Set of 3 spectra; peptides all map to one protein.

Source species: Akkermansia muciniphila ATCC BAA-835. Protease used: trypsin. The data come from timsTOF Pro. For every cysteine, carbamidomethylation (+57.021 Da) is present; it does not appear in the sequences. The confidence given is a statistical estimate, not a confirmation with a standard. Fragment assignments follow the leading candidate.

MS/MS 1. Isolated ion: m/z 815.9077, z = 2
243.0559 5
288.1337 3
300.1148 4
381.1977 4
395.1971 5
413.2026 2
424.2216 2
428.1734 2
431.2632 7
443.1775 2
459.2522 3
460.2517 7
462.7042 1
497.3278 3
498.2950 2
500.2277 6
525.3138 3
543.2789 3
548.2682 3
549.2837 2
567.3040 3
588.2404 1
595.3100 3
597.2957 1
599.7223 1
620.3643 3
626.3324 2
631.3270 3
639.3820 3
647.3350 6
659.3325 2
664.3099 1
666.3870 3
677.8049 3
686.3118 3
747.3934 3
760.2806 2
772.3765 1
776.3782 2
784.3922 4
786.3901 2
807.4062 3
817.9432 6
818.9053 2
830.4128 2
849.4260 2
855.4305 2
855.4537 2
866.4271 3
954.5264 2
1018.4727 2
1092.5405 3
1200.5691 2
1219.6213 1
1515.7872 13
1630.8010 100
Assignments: 300.1148 [b3] | 395.1971 [b4-18] | 413.2026 [b4] | 431.2632 [y4] | 498.2950 [internal PSLSL] | 500.2277 [b5] | 595.3100 [b6-18] | 647.3350 [y6] | 677.8049 [b13-17^2] | 686.3118 [b13^2] | 776.3782 [b7] | 784.3922 [y7] | 807.4062 [parent-17^2] | 855.4305 [y8] | 1200.5691 [b11] | 1515.7872 [y14] | 1630.8010 [parent]
Interpretation: DPSLSLYAHTDGNLK, probability 0.99

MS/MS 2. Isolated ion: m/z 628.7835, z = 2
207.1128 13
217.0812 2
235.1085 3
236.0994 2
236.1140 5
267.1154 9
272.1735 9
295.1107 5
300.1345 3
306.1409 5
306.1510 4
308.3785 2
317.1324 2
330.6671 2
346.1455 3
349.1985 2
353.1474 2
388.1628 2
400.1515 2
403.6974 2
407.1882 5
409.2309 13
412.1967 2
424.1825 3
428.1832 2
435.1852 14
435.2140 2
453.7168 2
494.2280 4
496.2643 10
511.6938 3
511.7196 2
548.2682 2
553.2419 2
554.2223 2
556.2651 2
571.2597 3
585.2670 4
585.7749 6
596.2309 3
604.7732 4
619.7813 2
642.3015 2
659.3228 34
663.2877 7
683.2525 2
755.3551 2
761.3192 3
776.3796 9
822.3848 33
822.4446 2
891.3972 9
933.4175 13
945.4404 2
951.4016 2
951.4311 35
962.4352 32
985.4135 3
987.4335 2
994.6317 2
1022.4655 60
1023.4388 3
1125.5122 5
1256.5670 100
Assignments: 207.1128 [a2] | 235.1085 [b2] | 272.1735 [y2] | 306.1409 [b3] | 388.1628 [internal YSH] | 409.2309 [y3] | 435.1852 [b4] | 496.2643 [y4] | 585.2670 [y9^2] | 619.7813 [parent-18^2] | 642.3015 [y5-17] | 659.3228 [y5] | 761.3192 [b6] | 822.3848 [y6] | 933.4175 [y7-18] | 951.4311 [y7] | 985.4135 [b8] | 1022.4655 [y8] | 1256.5670 [parent]
Interpretation: SFAEYYSHPR, probability 0.99

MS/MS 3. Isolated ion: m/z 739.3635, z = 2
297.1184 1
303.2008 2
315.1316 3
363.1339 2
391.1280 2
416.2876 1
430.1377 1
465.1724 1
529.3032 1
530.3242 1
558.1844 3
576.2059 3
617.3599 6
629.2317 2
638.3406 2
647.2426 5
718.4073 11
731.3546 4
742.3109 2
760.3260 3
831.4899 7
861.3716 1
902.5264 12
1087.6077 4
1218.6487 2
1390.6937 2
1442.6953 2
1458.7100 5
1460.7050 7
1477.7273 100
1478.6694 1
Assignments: 303.2008 [y3] | 363.1339 [a4] | 391.1280 [b4] | 416.2876 [y4] | 430.1377 [b5-18] | 530.3242 [y5] | 576.2059 [b6] | 617.3599 [y6] | 629.2317 [b7-18] | 638.3406 [y13^2] | 647.2426 [b7] | 718.4073 [y7] | 742.3109 [b8-18] | 760.3260 [b8] | 831.4899 [y8] | 861.3716 [b9] | 902.5264 [y9] | 1087.6077 [y11] | 1218.6487 [y12] | 1390.6937 [y14] | 1477.7273 [parent]
Interpretation: SN[Deamidated]GMGQALTSNLGVK, probability 0.98

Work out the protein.
Catalase (Amuc_2070, B2UPA8).

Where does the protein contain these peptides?
SNGMGQALTSNLGVK (71-85), SFAEYYSHPR (496-505), DPSLSLYAHTDGNLK (581-595).

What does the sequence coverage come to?
5% (40 of 751 residues).